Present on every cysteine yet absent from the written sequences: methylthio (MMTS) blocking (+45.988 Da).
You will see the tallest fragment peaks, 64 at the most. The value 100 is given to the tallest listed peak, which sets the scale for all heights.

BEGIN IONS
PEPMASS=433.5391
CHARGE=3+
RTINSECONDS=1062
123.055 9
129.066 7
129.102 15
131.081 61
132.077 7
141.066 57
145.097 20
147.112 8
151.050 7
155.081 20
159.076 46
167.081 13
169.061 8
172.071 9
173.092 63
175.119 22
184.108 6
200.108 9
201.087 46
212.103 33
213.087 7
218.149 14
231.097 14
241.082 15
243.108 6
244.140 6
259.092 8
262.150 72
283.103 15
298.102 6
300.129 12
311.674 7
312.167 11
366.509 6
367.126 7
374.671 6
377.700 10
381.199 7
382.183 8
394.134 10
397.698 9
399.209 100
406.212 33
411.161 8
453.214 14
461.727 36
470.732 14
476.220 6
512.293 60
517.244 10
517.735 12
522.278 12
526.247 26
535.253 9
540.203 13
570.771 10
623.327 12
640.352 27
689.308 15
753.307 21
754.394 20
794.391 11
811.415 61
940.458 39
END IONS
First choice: GTAEEGNQLHSR
Estimated probability: 99%
Formula: C51H83N19O21 | Monoisotopic mass: 1297.6011 Da | Precursor mass error: -4.3 ppm | Bonds covered: 10 of 11 | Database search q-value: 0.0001 | Observed mass: 1297.595 Da | Order not fixed by the main ion series: G1-T2
Identified fragments:
a2 131.08
b2-18 141.07
internal TA-28 145.10
internal TA-18 155.08
b2 159.08
internal GN 172.07
internal TA 173.09
y1 175.12
y3(2+) 200.11
internal AE 201.09
b3-18 212.10
internal EE-28 231.10
internal EE-18 241.08
internal NQ 243.11
y2-18 244.14
internal EE 259.09
y2 262.15
internal GNQ 300.13
y5-18(2+) 311.67
y5-17(2+) 312.17
y6(2+) 377.70
y3-18 381.20
y3-17 382.18
y7-17(2+) 397.70
y3 399.21
y7(2+) 406.21
y8-18(2+) 461.73
y8(2+) 470.73
y4 512.29
y9-18(2+) 526.25
y9(2+) 535.25
y10(2+) 570.77
y5-17 623.33
y5 640.35
y6 754.39
y7-17 794.39
y7 811.42
y8 940.46

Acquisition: The biological material was derived from Marchantia polymorpha. Digestion enzyme: trypsin. Fragmentation was carried out by HCD, with Orbitrap Exploris 480 as the instrument.